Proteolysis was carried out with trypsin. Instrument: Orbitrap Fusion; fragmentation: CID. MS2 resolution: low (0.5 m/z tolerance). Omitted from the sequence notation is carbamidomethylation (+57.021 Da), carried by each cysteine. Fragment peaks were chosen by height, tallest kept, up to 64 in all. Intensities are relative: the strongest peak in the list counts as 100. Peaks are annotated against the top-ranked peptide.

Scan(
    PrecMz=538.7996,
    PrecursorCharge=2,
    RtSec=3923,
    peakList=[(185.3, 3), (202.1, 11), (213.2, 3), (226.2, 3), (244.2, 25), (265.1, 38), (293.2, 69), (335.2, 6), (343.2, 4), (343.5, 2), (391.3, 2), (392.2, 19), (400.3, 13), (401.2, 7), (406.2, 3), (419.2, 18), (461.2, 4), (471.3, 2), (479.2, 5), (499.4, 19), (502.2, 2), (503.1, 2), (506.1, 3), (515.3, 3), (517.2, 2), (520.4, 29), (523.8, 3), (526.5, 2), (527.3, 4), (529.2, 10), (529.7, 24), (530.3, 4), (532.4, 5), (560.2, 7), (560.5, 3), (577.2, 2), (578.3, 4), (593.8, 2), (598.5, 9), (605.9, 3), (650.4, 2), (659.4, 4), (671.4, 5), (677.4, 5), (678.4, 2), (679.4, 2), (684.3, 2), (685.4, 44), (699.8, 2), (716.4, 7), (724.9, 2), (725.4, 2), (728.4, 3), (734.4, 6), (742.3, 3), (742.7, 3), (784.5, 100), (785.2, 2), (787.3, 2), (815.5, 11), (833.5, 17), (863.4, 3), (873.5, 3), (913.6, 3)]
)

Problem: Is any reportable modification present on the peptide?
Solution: No, none to report.

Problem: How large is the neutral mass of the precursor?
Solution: The value is 1075.585 Da, the product of (m/z − 1.00728) and 2.

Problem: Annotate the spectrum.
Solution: 244.2 y2, 400.3 y4, 499.4 y5, 598.5 y6, 685.4 y7, 784.5 y8, 913.6 y9, 293.2 b2, 392.2 b3, 479.2 b4, 578.3 b5, 677.4 b6, 734.4 b7, 833.5 b8, 226.2 y2-18, 461.2 b4-18, 560.2 b5-18, 659.4 b6-18, 716.4 b7-18, 815.5 b8-18, 265.1 a2, 529.7 prec-18(2+), 678.4 b6 13C

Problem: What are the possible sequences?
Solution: YEVSVVGVPK (very strong)

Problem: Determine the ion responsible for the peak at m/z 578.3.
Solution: The ion b5 gives the peak at m/z 578.3; it corresponds to the first 5 residues (YEVSV), charge 1+.

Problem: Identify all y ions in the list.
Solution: y2, y4, y5, y6, y7, y8 and y9.

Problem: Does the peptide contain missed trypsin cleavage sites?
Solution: Zero.

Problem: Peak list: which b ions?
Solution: b2, b3, b4, b5, b6, b7 and b8.